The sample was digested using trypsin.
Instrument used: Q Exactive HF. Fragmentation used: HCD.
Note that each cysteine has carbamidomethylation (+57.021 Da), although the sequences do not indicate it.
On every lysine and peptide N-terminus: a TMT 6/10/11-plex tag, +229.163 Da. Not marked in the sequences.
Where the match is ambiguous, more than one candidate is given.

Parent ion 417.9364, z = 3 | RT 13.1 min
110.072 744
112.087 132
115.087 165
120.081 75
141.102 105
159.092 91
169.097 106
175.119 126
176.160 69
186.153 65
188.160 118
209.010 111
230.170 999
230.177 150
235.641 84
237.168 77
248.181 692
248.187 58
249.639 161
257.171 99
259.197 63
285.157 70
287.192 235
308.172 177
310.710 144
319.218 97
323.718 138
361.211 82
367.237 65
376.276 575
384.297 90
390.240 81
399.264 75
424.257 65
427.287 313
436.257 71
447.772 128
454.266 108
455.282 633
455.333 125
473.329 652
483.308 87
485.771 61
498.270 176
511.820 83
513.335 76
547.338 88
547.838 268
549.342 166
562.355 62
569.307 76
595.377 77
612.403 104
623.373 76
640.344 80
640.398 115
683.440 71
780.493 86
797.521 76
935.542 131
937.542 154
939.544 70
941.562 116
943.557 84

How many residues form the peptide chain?
8 amino acid residues.

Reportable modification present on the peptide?
Modifications to report: none.

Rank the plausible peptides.
- GPAPARPK [very high, 99%]

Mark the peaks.
376.276 -> y1, 473.329 -> y2, 237.168 -> y2²⁺, 797.521 -> y5, 399.264 -> y5²⁺, 483.308 -> y7²⁺, 287.192 -> b1, 455.282 -> b3, 623.373 -> b5, 390.240 -> b6²⁺, 612.403 -> y3-NH3, 683.440 -> y4-NH3, 780.493 -> y5-NH3, 259.197 -> a1, 427.287 -> a3, 595.377 -> a5, 112.087 -> immonium R-NH3, 230.170 -> whole tag

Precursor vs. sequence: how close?
The m/z calculates to 417.9361, so the error is +0.7 ppm.

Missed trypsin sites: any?
Missed cleavages: none.

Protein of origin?
Rho guanine nucleotide exchange factor 17 (ARHGEF17, Q96PE2), residues 2016 to 2023.